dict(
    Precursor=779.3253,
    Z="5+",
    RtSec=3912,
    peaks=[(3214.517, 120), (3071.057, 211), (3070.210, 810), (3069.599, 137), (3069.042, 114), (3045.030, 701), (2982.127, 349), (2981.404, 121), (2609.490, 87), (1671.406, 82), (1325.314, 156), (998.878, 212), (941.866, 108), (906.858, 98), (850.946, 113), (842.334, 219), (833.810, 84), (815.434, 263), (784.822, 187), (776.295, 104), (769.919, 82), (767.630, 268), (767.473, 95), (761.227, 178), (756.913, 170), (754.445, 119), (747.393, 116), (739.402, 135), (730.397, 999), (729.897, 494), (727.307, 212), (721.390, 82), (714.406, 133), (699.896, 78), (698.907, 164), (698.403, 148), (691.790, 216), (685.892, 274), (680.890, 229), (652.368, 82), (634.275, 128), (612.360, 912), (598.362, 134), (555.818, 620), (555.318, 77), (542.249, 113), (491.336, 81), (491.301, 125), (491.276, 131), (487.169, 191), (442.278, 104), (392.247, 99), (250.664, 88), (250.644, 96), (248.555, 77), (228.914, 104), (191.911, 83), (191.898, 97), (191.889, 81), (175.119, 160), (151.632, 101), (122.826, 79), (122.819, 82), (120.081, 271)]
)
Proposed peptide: (tmtpro)-DK(tmtpro)EEIFGSDADS(ph)EDDADS(ph)DDEDRGQAHR
Conf.: 0.95
Modified residues: a TMTpro tag on the N-terminus, a TMTpro tag on K2, phosphorylation on S12 and phosphorylation on S18; Formula: C138[13C]14H234N40[15N]4O71P2; Theoretical neutral mass: 3891.5879 Da; Intensity explained: 34%; Protein: RNA polymerase II-associated factor 1 homolog (Paf1, Q8K2T8); Protein positions: 449-476; Taxon: Mus musculus; Measured neutral mass: 3891.590 Da; Order not shown by the fragments: D1-E3, S8-D9, D11-D14, A16-D19, D20-H27
Interpreted peaks: imm F = 120.081; y1 = 175.119; a1 = 392.247; b3²⁺ = 491.301; y9²⁺ = 542.249; b4²⁺ = 555.818; b5²⁺ = 612.360; y11-H3PO4²⁺ = 634.275; b6²⁺ = 685.892; y12-H3PO4²⁺ = 691.790; b7²⁺ = 714.406; y13-H3PO4²⁺ = 727.307; y13²⁺ = 776.295; y14-H3PO4²⁺ = 784.822; b9²⁺ = 815.434; y14²⁺ = 833.810; y15-H3PO4²⁺ = 842.334; b10²⁺ = 850.946; y16-H3PO4²⁺ = 906.858

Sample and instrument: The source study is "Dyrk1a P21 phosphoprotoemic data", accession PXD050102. Species: Mus musculus. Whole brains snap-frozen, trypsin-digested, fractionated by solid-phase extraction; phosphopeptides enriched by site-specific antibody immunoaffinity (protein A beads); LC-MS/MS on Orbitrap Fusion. Sample conditions: material: whole brain; time: postnatal day 21; extract: phosphopeptide immunoaffinity enrichment. Protease: trypsin. The measurements used Orbitrap Fusion as the mass spectrometer and HCD for fragmentation.